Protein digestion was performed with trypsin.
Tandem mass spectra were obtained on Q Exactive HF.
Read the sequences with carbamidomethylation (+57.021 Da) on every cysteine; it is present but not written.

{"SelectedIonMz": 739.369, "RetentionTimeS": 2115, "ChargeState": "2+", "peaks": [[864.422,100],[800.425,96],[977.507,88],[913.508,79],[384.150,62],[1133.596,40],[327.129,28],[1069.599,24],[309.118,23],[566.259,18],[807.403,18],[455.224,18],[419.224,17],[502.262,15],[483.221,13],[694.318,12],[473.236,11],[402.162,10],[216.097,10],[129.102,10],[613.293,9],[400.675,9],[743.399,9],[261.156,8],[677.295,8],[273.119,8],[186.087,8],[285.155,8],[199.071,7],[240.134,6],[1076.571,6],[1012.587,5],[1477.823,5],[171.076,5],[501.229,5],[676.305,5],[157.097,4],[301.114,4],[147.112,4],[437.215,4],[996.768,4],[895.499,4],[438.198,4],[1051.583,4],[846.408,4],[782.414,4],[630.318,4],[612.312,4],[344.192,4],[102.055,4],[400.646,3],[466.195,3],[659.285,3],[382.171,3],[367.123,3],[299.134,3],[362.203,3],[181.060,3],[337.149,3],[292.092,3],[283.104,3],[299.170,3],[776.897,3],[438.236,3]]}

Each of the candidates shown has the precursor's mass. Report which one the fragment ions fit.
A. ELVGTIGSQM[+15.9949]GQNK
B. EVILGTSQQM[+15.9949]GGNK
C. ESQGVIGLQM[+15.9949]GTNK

Answer: C

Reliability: very strong, 99%
Ion assignments:
102.06	a1
129.10	y1-H2O
147.11	y1
157.10	internal GV
186.09	internal QG
199.07	b2-H2O
216.10	internal SQ
261.16	y2
273.12	internal SQG
285.16	internal QGV
299.17	internal GLQ
327.13	b3-H2O
344.19	y3-H2O
362.20	y3
384.15	b4-H2O
402.16	b4
419.22	y4
473.24	a5
483.22	b5-H2O
501.23	b5
502.26	y5-CH4SO
566.26	y5
630.32	y6-CH4SO
676.31	y6-H2O
677.30	y6-NH3
694.32	y6
743.40	y7-CH4SO
800.43	y8-CH4SO
807.40	y7
846.41	y8-H2O
864.42	y8
913.51	y9-CH4SO
977.51	y9
1069.60	y11-CH4SO
1076.57	y10
1133.60	y11